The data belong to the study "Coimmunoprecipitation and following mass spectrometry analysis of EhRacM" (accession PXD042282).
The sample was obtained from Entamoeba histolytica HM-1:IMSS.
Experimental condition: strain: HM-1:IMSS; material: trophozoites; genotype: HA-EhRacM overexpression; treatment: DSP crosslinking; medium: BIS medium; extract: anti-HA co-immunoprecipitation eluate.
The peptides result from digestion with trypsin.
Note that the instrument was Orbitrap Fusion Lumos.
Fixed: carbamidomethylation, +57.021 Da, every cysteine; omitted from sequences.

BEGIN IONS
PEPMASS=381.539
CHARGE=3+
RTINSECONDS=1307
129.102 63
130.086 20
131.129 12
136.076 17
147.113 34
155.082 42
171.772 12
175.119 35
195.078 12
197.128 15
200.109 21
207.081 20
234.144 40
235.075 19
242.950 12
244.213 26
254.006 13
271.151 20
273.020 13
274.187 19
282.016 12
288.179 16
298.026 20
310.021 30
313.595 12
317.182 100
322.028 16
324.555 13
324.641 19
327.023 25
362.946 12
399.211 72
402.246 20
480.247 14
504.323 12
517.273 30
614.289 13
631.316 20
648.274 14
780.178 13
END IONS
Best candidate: RNQLNDQVR (very strong, 99%)
Elemental formula: C45H79N19O16
Theoretical neutral mass: 1141.5952 Da
Cleavages seen: 7 of 8
Matched peaks: y1 = 175.119, y2 = 274.187, y3 = 402.246, y4 = 517.273, y5 = 631.316, b2 = 271.151, b3 = 399.211, b3²⁺ = 200.109, y5-NH3 = 614.289